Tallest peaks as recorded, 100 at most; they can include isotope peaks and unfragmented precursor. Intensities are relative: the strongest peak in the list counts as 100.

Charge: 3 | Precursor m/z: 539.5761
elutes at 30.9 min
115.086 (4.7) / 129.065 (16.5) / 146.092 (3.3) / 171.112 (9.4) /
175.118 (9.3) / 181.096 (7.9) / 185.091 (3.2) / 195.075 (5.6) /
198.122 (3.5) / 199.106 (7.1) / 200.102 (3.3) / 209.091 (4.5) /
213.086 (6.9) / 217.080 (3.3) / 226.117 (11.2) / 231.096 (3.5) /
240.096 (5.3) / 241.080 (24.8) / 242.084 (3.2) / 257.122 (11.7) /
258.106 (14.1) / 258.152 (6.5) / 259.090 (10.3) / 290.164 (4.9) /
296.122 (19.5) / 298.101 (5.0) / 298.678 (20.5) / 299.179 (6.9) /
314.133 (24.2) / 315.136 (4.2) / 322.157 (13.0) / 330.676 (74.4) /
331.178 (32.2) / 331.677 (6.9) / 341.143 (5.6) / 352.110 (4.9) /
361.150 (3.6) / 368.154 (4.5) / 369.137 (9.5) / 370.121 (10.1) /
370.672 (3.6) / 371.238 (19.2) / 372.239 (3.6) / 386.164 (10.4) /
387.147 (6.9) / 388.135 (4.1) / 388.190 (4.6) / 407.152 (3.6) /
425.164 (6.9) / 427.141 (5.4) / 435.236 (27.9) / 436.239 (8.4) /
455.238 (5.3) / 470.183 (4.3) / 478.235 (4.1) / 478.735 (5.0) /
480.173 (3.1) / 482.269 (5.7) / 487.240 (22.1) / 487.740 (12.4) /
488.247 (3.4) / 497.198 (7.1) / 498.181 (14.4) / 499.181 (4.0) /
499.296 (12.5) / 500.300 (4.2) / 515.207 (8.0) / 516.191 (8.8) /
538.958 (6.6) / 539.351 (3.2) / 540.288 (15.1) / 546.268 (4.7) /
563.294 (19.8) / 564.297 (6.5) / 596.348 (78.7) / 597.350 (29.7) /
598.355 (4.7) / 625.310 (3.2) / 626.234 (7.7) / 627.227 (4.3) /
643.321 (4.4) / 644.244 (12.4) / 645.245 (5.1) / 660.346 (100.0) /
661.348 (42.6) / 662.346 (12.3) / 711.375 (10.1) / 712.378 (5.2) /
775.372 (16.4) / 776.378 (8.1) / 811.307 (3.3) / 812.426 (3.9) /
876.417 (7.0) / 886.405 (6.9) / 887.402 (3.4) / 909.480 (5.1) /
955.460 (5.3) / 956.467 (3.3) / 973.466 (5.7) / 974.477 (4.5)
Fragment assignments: 175.12 is y1 +R, 322.16 is y2 +M(ox), 435.24 is y3 +L, 563.29 is y4 +Q, 660.35 is y5 +P, 330.68 is y5++, 775.37 is y6 +D, 388.19 is y6++, 876.42 is y7 +T, 973.47 is y8 +P, 487.24 is y8++, 129.07 is b2 +GA, 257.12 is b3 +Q, 386.16 is b4 +E, 515.21 is b5 +E, 644.24 is b6 +E, 258.15 is y2-CH4SO, 371.24 is y3-CH4SO, 499.30 is y4-CH4SO, 546.27 is y4-NH3, 596.35 is y5-CH4SO, 643.32 is y5-NH3, 298.68 is y5-CH4SO++, 711.38 is y6-CH4SO, 812.43 is y7-CH4SO, 909.48 is y8-CH4SO, 955.46 is y8-H2O, 455.24 is y8-CH4SO++, 478.24 is y8-H2O++, 240.10 is b3-NH3, 368.15 is b4-H2O, 369.14 is b4-NH3, 497.20 is b5-H2O, 498.18 is b5-NH3, 626.23 is b6-H2O, 627.23 is b6-NH3, 171.11 is PT-CO internal, 181.10 is PT-H2O internal, 185.09 is DP-CO internal, 198.12 is PQ-CO internal, 199.11 is PT internal, 200.10 is AQ internal, 213.09 is DP internal, 217.08 is TD internal, 226.12 is PQ internal, 231.10 is EE-CO internal, 241.08 is EE-H2O internal, 258.11 is QE internal, 259.09 is EE internal, 296.12 is PTD-H2O internal, 314.13 is PTD internal, 341.14 is DPQ internal, 370.12 is EEE-H2O internal, 387.15 is QEE internal, 388.14 is EEE internal, 516.19 is QEEE internal, 242.08 is EE-H2O internal iso1, 299.18 is y5-CH4SO++ iso1, 315.14 is PTD internal iso1, 331.18 is y5++ iso1, 331.68 is y5++ iso2, 372.24 is y3-CH4SO iso1, 436.24 is y3 iso1, 487.74 is y8++ iso1, 499.18 is b5-NH3 iso1, 500.30 is y4-CH4SO iso1, 564.30 is y4 iso1, 597.35 is y5-CH4SO iso1, 598.36 is y5-CH4SO iso2, 645.25 is b6 iso1, 661.35 is y5 iso1, 662.35 is y5 iso2, 712.38 is y6-CH4SO iso1, 776.38 is y6 iso1, 956.47 is y8-H2O iso1, 974.48 is y8 iso1
Best hit: GAQEEEPTDPQLM(ox)R (99%)
Elemental formula: C65H105N19O27S; Error: -5.1 ppm; Intensity explained: 89%; Protein match: Pre-B-cell leukemia transcription factor 1 (PBX1, P40424); Observed mass: 1615.706 Da; Residues whose order the peaks leave open: G1-A2

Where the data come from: Derived from Homo sapiens. Enzyme: trypsin. Fragment ions were generated by HCD.